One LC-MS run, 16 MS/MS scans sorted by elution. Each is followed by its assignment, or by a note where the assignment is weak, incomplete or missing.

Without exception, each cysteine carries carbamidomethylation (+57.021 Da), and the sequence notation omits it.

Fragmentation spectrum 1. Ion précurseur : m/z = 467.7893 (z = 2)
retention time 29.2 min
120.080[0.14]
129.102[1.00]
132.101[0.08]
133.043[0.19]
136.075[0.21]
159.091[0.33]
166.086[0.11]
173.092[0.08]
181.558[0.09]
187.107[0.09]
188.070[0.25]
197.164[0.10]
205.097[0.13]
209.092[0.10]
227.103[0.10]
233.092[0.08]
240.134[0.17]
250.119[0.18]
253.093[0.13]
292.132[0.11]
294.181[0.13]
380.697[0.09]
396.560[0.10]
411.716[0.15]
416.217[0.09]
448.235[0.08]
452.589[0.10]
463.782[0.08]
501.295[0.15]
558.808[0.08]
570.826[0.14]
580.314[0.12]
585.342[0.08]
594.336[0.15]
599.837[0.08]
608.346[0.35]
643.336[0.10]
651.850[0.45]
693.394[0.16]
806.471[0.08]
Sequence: KLIASQKF
Posterior probability: 85%
Competing matches: none
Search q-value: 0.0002 | Protein's organism: Homo sapiens | Measured neutral mass: 933.564 Da
Identified fragments:
mz,ion
120.080,Imm-F
166.086,y1
294.181,y2
580.314,y5
693.394,y6
806.471,y7

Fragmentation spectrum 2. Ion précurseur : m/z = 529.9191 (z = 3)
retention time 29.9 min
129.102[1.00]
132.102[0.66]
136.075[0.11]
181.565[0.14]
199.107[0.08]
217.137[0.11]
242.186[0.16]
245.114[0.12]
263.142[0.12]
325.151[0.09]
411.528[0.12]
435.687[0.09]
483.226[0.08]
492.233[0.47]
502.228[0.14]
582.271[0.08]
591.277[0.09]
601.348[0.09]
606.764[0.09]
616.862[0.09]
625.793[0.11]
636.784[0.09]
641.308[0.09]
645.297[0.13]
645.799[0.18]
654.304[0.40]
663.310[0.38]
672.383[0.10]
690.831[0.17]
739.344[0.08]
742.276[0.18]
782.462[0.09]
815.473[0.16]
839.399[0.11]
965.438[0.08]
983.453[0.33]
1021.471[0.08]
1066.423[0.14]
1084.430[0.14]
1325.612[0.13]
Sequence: LKDNSGSHGSPTSGML
Posterior probability: 90%
Competing matches: none
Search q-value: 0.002 | Protein's organism: Homo sapiens | Measured neutral mass: 1586.735 Da
Identified fragments:
mz,ion
132.102,y1
199.107,PT internal
242.186,b2
263.142,y2
483.226,b10-H2O^2
492.233,b10^2
582.271,b12-H2O^2
591.277,b12^2
625.793,b13-H2O^2
654.304,b14-H2O^2
663.310,b14^2
839.399,b8
965.438,b10-H2O
983.453,b10
1325.612,b14

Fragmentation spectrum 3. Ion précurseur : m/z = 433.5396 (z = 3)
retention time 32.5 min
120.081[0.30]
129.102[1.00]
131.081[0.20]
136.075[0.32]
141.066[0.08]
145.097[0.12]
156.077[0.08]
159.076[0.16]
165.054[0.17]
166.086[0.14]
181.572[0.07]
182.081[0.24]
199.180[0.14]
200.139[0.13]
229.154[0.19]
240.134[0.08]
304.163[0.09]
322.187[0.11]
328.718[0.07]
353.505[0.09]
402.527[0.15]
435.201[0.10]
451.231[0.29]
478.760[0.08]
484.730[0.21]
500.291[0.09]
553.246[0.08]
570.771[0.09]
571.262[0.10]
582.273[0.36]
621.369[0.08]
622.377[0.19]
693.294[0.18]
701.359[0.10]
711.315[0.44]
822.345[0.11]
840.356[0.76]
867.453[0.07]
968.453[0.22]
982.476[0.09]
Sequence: GTTAKEEMERF
Posterior probability: 99%
Competing matches: none
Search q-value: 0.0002 | Protein's organism: Homo sapiens | Measured neutral mass: 1297.597 Da
Identified fragments:
mz,ion
120.081,Imm-F
131.081,a2
141.066,b2-H2O
159.076,b2
166.086,y1
200.139,AK internal
322.187,y2
451.231,y3
484.730,y7^2
570.771,y9^2
582.273,y4
711.315,y5
822.345,y6-H2O
840.356,y6
968.453,y7

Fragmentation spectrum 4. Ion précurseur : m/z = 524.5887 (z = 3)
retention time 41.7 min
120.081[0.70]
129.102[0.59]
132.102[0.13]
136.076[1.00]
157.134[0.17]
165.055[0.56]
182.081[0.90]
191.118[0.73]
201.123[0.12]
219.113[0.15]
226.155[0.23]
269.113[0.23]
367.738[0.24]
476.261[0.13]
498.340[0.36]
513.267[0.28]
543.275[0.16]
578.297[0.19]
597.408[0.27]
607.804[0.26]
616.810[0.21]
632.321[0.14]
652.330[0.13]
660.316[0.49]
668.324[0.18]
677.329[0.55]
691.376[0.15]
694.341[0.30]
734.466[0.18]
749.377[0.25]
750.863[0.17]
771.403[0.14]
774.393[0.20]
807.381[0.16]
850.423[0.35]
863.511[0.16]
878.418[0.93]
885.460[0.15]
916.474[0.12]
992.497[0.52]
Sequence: AFTRLCEPKEASY
Posterior probability: 99%
Competing matches: none
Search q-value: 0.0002 | Protein's organism: Homo sapiens | Measured neutral mass: 1570.744 Da
Identified fragments:
mz,ion
120.081,Imm-F
136.076,Imm-Y
182.081,y1
191.118,a2
219.113,b2
226.155,PK internal
269.113,y2
476.261,b4
513.267,PKEAS internal
607.804,b10-H2O^2
616.810,b10^2
652.330,b11^2
668.324,y11-H2O^2
677.329,y11^2
694.341,y6
749.377,b6
750.863,y12^2
850.423,a7
878.418,b7

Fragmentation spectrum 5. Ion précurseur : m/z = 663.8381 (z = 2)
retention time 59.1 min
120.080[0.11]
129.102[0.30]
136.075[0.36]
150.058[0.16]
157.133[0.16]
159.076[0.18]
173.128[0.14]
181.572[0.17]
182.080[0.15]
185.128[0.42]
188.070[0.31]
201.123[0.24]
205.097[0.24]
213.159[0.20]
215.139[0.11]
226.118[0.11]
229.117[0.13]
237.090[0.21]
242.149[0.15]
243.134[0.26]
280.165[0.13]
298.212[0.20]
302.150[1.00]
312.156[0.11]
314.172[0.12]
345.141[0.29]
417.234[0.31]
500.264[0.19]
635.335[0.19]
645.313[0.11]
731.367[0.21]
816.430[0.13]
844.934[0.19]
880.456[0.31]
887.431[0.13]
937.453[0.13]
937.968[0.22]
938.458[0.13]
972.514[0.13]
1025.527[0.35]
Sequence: KATPVQVDGEPW
Posterior probability: 60%
Competing matches: none
Measured neutral mass: 1325.662 Da
Identified fragments:
mz,ion
205.097,y1
302.150,y2
1025.527,b10

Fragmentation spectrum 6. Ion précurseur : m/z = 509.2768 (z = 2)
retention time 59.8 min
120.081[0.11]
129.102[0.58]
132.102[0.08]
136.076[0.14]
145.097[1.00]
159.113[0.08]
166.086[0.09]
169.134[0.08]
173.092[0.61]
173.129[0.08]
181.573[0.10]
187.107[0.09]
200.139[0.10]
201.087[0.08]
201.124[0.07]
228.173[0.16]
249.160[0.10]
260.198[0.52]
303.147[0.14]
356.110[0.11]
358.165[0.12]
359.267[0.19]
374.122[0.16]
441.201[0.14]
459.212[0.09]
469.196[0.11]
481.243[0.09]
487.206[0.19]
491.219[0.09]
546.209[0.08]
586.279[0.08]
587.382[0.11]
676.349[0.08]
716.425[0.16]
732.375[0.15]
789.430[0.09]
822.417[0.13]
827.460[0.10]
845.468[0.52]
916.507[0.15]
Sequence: TAEEDIVKL
Posterior probability: 99%
Competing matches: none
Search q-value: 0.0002 | Protein's organism: Homo sapiens | Measured neutral mass: 1016.539 Da
Identified fragments:
mz,ion
132.102,y1
145.097,a2
173.092,b2
201.087,AE internal
228.173,VK internal
260.198,y2
356.110,EED-H2O internal
358.165,EDI internal
359.267,y3
374.122,EED internal
487.206,EEDI internal
546.209,b5
587.382,y5
716.425,y6
827.460,y7-H2O
845.468,y7
916.507,y8

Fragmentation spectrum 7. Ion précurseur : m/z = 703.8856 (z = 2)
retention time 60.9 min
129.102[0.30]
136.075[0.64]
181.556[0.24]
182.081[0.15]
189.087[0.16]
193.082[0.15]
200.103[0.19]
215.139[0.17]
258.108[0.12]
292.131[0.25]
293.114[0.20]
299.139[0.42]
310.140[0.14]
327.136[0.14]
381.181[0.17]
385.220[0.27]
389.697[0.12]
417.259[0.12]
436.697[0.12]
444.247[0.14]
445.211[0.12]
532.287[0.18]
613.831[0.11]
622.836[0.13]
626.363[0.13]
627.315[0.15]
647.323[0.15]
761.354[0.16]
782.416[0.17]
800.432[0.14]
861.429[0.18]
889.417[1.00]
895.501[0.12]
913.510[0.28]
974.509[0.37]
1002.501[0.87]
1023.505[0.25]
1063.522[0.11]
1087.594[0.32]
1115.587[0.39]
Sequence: KNAGQTVTIIAQY
Posterior probability: 90%
Competing matches: none
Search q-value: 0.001 | Protein's organism: Homo sapiens | Measured neutral mass: 1405.757 Da
Identified fragments:
mz,ion
136.075,Imm-Y
182.081,y1
292.131,y2-H2O
293.114,y2-NH3
310.140,y2
381.181,y3
782.416,b8-H2O
800.432,b8
895.501,b9-H2O
913.510,b9

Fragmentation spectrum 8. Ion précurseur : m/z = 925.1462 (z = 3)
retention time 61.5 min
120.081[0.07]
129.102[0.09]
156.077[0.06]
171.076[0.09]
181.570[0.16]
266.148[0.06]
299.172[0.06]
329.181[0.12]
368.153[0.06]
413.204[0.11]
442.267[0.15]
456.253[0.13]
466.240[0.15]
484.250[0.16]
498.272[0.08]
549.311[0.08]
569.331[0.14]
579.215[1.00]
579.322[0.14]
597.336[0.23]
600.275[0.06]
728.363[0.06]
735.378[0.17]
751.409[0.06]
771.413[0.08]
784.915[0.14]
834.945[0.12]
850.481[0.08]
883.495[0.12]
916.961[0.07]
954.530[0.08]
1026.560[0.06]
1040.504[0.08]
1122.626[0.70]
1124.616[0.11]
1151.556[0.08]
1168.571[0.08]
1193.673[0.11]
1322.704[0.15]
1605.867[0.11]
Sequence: AAQGQLSAQGGAQPSVEAPAAPRPTATQL
Posterior probability: 90%
Competing matches: none
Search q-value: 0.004 | Protein's organism: Homo sapiens | Measured neutral mass: 2772.417 Da
Identified fragments:
mz,ion
299.172,GQL internal
329.181,QLS internal
413.204,PSVE internal
597.336,y12^2
883.495,y8
954.530,y9
1040.504,b12
1122.626,y11
1151.556,b13-NH3
1168.571,b13
1193.673,y12
1322.704,y13
1605.867,y16

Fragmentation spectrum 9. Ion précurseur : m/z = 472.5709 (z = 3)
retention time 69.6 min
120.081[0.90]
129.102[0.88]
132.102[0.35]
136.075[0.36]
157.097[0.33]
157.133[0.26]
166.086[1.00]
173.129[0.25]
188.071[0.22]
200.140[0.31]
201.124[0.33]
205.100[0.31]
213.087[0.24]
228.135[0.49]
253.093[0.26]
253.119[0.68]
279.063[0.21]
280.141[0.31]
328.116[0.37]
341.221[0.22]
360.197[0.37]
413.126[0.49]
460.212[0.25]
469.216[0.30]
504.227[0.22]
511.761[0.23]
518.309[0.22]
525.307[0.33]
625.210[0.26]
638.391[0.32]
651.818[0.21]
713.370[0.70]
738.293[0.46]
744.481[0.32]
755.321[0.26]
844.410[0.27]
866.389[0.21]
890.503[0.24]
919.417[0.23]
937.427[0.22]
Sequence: ICDHPDIKAISF
Posterior probability: 90%
Competing matches: none
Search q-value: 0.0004 | Protein's organism: Homo sapiens | Measured neutral mass: 1414.691 Da
Identified fragments:
mz,ion
120.081,Imm-F
166.086,y1
253.119,y2
413.126,CDH internal
525.307,PDIKA internal
638.391,PDIKAI internal
651.818,y11^2
738.293,b6
890.503,y8

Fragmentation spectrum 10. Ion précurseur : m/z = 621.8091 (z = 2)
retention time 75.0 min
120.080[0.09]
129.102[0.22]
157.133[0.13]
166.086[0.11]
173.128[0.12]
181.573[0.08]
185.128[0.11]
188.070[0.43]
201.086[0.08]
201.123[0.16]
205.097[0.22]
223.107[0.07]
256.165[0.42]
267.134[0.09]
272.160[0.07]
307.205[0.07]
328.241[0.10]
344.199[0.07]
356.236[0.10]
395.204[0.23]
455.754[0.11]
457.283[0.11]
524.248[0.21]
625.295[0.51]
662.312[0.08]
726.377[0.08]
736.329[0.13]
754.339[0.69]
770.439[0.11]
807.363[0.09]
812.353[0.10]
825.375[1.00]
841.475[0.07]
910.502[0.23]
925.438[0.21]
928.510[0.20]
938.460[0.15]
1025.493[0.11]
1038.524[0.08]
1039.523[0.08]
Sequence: GTASADHTALLW
Posterior probability: 90%
Competing matches: none
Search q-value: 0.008 | Protein's organism: Homo sapiens | Measured neutral mass: 1241.604 Da
Identified fragments:
mz,ion
205.097,y1
812.353,b9
925.438,b10
1038.524,b11
1039.523,b11 M+1
Likely interfering peptide: ALKQSLEASLAETEGRY, charge 3, m/z 622.66; its peaks: b2 185.128, y3 395.204, y4 524.248, y5 625.295, y6 754.339, b7 770.439, y7 825.375, b8 841.475, b9 928.510, y8 938.460, y9 1025.493

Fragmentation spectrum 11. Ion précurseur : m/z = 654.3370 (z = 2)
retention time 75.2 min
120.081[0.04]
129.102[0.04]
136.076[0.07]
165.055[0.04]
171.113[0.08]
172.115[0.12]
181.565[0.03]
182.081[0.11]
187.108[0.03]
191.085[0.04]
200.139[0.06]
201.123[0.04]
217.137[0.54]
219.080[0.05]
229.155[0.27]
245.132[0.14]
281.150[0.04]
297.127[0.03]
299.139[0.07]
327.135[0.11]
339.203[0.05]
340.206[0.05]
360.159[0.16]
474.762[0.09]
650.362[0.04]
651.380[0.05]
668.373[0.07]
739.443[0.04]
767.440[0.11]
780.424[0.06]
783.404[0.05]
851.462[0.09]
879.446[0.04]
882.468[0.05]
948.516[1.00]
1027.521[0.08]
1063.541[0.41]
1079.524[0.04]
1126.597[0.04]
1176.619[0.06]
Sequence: MLDPAERITVY
Posterior probability: 99%
Competing matches: none
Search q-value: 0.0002 | Protein's organism: Homo sapiens | Measured neutral mass: 1306.659 Da
Identified fragments:
mz,ion
136.076,Imm-Y
182.081,y1
201.123,TV internal
217.137,a2
245.132,b2
281.150,y2
360.159,b3
474.762,y8^2
651.380,y5
668.373,PAERIT internal
780.424,y6
851.462,y7
948.516,y8
1027.521,b9
1063.541,y9
1126.597,b10
1176.619,y10

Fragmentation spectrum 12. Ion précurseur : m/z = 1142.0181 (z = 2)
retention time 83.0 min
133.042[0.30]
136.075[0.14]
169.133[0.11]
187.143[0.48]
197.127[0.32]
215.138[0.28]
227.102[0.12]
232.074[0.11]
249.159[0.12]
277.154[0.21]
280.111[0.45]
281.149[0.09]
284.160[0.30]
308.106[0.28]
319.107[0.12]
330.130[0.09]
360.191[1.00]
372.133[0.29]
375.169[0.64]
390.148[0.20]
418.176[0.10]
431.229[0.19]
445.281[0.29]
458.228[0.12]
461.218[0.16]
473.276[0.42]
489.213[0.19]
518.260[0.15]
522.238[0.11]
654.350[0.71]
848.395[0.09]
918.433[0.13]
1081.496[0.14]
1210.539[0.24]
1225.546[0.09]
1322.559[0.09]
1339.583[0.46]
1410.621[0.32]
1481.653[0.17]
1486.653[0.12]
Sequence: TICFPEYKGQNTYEEAAVY
Posterior probability: 60%
Competing matches: none
Measured neutral mass: 2282.022 Da
Identified fragments:
mz,ion
133.042,Imm-C(cam)
136.075,Imm-Y
187.143,a2
197.127,b2-H2O
215.138,b2
281.149,y2
330.130,EEA internal
375.169,b3
518.260,PEYK internal
522.238,b4

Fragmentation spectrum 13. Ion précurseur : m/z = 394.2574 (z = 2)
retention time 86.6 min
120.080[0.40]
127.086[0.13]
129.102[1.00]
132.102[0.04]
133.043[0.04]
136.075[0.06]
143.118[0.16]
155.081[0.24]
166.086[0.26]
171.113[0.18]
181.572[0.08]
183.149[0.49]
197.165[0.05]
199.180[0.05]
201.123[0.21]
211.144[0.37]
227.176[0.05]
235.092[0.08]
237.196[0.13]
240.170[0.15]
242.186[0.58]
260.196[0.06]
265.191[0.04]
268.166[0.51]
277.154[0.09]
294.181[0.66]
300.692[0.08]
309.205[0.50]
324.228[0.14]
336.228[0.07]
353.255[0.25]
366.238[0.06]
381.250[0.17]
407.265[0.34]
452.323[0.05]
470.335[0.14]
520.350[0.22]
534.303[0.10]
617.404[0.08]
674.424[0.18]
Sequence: LGPILKF
Posterior probability: 99%
Competing matches: none
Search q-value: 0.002 | Protein's organism: Homo sapiens | Measured neutral mass: 786.500 Da
Identified fragments:
mz,ion
120.080,Imm-F
127.086,GP-CO internal
143.118,a2
155.081,GP internal
166.086,y1
171.113,b2
183.149,PI-CO internal
199.180,IL-CO internal
211.144,PI internal
227.176,IL internal
240.170,a3
242.186,LK internal
268.166,b3
277.154,y2-NH3
294.181,y2
300.692,y5-NH3^2
309.205,y5^2
324.228,PIL internal
353.255,a4
381.250,b4
407.265,y3
452.323,PILK internal
520.350,y4
617.404,y5
674.424,y6

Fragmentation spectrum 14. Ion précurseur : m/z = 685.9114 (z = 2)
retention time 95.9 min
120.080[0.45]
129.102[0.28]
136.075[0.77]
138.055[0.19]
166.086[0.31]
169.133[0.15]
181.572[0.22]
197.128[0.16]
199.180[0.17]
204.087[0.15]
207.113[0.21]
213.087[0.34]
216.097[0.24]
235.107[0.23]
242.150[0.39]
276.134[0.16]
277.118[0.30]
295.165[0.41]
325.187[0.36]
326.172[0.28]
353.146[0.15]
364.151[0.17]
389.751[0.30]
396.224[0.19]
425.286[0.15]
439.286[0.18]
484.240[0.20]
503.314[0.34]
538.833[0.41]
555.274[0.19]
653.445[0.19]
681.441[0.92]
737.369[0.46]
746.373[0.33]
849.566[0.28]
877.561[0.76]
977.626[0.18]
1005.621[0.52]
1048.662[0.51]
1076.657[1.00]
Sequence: LIGRGLAPVQAYL
Posterior probability: 90%
Competing matches: none
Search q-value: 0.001 | Protein's organism: Homo sapiens | Measured neutral mass: 1369.808 Da
Identified fragments:
mz,ion
136.075,Imm-Y
169.133,PV-CO internal
197.128,PV internal
199.180,a2
207.113,AY-CO internal
235.107,AY internal
242.150,GLA internal
295.165,y2
325.187,PVQ internal
389.751,b8^2
396.224,APVQ internal
439.286,b9^2
503.314,b10^2
538.833,b11^2
653.445,a7
681.441,b7
849.566,a9
877.561,b9
977.626,a10
1005.621,b10
1048.662,a11
1076.657,b11

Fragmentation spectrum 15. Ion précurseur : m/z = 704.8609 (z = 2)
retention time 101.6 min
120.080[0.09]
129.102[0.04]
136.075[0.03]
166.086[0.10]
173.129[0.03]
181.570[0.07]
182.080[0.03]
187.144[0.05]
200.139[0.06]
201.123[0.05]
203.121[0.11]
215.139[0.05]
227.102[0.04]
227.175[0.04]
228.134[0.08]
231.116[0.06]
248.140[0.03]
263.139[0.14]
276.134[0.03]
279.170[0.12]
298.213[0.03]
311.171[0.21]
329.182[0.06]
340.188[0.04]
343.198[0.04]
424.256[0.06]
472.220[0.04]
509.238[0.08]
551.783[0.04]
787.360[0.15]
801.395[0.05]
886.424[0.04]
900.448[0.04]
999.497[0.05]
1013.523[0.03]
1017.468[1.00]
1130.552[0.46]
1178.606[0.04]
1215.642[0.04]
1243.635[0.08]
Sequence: MVGDRLETDILF
Posterior probability: 90%
Competing matches: none
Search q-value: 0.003 | Measured neutral mass: 1407.707 Da
Identified fragments:
mz,ion
120.080,Imm-F
166.086,y1
203.121,a2
227.175,IL internal
231.116,b2
279.170,y2
509.238,b9^2
801.395,b7
1017.468,b9
1130.552,b10
1178.606,y10
1215.642,a11
1243.635,b11

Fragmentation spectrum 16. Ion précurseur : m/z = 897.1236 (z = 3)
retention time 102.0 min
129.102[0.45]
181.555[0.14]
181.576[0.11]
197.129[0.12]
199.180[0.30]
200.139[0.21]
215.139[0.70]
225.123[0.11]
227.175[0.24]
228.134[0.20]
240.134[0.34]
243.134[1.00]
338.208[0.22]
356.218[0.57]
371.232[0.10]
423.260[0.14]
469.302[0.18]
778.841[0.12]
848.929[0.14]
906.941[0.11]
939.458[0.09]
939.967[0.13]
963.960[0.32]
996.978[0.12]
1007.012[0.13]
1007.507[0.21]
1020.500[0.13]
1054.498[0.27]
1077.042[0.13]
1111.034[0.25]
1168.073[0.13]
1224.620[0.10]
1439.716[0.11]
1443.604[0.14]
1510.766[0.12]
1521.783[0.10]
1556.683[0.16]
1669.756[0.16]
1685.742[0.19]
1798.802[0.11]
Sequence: EIIIIDDGSPDGTRDVAEQLEKIY
Posterior probability: 90%
Competing matches: none
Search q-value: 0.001 | Protein's organism: Homo sapiens | Measured neutral mass: 2688.349 Da
Identified fragments:
mz,ion
199.180,II-CO internal
215.139,a2
225.123,b2-H2O
227.175,II internal
243.134,b2
338.208,b3-H2O
356.218,b3
371.232,LEK internal
423.260,y3
469.302,b4
848.929,b16^2
939.458,y17^2
939.967,y17^2 M+1
996.978,y18^2
1054.498,y19^2
1111.034,y20^2
1521.783,y13

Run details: The biological source of the sample is Homo sapiens. Proteins were proteolysed with chymotrypsin. Instrument = Orbitrap Eclipse; fragmentation = HCD.